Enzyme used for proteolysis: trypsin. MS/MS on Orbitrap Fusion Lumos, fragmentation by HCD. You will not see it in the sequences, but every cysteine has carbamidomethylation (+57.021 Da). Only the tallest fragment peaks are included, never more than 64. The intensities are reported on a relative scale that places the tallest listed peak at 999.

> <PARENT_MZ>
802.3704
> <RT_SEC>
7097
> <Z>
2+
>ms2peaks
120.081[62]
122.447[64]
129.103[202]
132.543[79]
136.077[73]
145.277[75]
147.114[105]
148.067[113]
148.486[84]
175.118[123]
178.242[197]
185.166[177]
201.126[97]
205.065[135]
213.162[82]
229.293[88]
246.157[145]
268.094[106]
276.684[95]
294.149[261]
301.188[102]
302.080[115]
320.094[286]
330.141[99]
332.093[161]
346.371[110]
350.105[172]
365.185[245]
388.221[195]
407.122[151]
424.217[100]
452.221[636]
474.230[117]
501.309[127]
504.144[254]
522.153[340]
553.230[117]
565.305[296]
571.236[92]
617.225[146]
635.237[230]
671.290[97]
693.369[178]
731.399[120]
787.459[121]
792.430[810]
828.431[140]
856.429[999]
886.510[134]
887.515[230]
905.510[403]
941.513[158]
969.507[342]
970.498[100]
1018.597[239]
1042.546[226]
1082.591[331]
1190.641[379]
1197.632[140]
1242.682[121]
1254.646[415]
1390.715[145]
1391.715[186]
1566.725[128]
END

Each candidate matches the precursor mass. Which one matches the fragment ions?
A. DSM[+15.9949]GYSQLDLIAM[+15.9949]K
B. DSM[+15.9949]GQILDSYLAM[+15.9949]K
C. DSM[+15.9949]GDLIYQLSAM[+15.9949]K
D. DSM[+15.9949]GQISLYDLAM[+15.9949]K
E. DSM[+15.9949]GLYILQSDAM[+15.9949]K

C fits best. Matched b and y fragment ions: 7 for A, 7 for B, 15 for C, 7 for D and 7 for E.

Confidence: 99%
Assigned peaks: 129.103 (y1-H2O) | 136.077 (imm Y) | 147.114 (y1) | 201.126 (int(LS)) | 205.065 (int(M[+15.9949]G)) | 294.149 (y2) | 301.188 (y3-CH4SO) | 320.094 (int(M[+15.9949]GD)) | 332.093 (b3-H2O) | 350.105 (b3) | 365.185 (y3) | 388.221 (y4-CH4SO) | 407.122 (b4) | 452.221 (y4) | 501.309 (y5-CH4SO) | 504.144 (b5-H2O) | 522.153 (b5) | 565.305 (y5) | 571.236 (b6-CH4SO) | 617.225 (b6-H2O) | 635.237 (b6) | 693.369 (y6) | 792.430 (y7-CH4SO) | 856.429 (y7) | 905.510 (y8-CH4SO) | 969.507 (y8) | 1018.597 (y9-CH4SO) | 1082.591 (y9) | 1190.641 (y11-CH4SO) | 1197.632 (y10) | 1254.646 (y11)